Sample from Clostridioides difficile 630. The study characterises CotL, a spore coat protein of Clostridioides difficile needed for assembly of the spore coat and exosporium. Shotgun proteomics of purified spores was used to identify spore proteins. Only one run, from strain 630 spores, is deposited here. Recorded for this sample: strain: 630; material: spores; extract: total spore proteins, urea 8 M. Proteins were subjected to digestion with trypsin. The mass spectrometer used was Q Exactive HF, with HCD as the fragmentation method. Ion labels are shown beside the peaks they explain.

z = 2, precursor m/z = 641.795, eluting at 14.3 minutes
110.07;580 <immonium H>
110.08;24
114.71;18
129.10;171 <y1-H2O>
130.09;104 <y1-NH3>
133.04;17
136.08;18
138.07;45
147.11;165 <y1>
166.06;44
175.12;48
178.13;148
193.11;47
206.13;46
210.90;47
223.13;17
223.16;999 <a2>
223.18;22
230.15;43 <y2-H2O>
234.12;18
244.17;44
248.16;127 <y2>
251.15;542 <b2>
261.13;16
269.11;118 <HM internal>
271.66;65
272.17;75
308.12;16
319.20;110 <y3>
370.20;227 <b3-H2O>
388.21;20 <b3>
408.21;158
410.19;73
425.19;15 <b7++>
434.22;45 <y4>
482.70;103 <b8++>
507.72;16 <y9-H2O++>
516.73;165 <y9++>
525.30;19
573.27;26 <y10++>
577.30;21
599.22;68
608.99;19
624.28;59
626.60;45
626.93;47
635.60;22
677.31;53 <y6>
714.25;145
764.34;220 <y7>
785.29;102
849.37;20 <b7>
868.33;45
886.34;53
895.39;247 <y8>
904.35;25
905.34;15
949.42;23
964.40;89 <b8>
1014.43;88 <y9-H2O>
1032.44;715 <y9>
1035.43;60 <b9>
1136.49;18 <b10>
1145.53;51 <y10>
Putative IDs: {"HIHMSNEDATK": "high"}
Elemental formula: C52H83N17O19S
Calculated monoisotopic mass: 1281.5772 Da
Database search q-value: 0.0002
Species: Clostridioides difficile
Precursor neutral mass: 1281.575 Da
Stretches of unproven order: N6-E7